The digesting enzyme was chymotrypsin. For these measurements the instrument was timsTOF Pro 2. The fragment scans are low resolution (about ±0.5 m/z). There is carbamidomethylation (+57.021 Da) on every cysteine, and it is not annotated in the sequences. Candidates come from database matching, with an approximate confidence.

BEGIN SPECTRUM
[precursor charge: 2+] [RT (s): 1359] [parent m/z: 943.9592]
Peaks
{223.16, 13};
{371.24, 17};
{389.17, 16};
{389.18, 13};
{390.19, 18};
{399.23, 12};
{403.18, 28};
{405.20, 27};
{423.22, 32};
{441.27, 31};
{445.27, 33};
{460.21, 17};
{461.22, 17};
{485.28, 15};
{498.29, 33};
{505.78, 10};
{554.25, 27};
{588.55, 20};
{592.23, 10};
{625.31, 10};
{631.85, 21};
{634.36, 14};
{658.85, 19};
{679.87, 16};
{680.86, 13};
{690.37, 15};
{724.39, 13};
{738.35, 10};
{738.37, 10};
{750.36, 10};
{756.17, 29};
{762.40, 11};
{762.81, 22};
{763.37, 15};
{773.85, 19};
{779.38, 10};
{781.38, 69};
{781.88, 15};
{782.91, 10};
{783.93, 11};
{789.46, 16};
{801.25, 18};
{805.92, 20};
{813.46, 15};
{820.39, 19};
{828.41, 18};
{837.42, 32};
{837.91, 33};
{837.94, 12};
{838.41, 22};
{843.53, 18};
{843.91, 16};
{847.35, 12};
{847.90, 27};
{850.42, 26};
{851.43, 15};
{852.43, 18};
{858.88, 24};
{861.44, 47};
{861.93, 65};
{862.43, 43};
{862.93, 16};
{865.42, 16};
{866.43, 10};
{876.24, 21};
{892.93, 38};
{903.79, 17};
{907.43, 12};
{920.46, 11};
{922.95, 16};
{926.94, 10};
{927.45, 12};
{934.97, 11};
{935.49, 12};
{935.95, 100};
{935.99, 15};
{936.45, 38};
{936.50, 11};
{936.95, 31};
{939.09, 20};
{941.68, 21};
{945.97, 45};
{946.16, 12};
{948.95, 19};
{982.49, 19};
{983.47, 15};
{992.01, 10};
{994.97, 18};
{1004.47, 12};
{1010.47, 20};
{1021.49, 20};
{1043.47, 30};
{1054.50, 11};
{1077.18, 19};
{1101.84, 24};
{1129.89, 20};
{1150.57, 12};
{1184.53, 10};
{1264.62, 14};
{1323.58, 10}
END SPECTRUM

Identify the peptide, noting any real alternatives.
  NVINGGSHAGNKLAMQEF: 99%

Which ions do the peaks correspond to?
405.20	y3-H2O
423.22	y3
441.27	b4
498.29	b5
554.25	y4
625.31	y5 or b7-NH3
738.35	y6
762.40	b8-NH3
779.38	b8
837.42	y16++
850.42	b9
851.43	b9 M+1
861.44	b17++
866.43	y7
907.43	b10
934.97	parent-H2O++
1004.47	b11-NH3
1021.49	b11